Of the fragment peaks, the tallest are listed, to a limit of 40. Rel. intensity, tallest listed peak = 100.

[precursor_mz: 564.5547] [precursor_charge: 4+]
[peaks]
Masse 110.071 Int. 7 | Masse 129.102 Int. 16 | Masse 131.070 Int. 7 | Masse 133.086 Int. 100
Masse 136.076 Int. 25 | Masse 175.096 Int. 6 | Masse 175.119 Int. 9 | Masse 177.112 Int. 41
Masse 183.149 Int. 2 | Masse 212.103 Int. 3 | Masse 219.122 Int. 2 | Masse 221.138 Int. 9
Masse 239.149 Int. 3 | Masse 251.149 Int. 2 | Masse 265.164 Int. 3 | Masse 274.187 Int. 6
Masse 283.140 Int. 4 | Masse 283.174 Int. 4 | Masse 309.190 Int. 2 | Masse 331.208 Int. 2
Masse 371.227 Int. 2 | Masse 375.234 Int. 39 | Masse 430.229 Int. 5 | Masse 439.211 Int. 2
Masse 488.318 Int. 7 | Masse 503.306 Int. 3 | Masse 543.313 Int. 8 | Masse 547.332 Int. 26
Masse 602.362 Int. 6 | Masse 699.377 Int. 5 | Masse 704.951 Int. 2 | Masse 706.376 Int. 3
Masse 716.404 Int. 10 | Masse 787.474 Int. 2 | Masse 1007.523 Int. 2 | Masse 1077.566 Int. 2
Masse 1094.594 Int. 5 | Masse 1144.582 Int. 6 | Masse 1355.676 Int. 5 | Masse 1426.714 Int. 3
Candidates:
1) KVSDLYGMIHPNALNNLTVR - 99%
Theoretical neutral mass: 2254.1892 Da | Share of listed intensity explained: 40% | Cleavages seen: 13 of 19 | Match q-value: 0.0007 | Organism: Synechocystis sp. | Precursor neutral mass: 2254.190 Da
Fragment ions:
immonium H 110.071
immonium Y 136.076
y1 175.119
y2 274.187
PNA internal 283.140
y3 375.234
b4 430.229
b8-NH3++ 439.211
y4 488.318
b5 543.313
y5 602.362
y6-NH3 699.377
b6 706.376
y6 716.404
b9 1007.523
y10-NH3 1094.594
b10 1144.582
b12 1355.676
b13 1426.714

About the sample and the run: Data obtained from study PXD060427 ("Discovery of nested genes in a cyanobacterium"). This sample is of Synechocystis sp. PCC 6803 origin. Sample conditions: strain: PCC 6803 wild type; material: cells; genotype: wild type carrying rhamnose-inducible FLAG-tagged protein plasmid; medium: CD medium, high-density cultivation; time: 24 h after rhamnose induction; extract: anti-FLAG co-immunoprecipitation eluate. Enzyme: trypsin. For these measurements the instrument was Q Exactive HF. These are deconvoluted peaks, so an ion of higher charge, the precursor included, can appear at its 1+ m/z.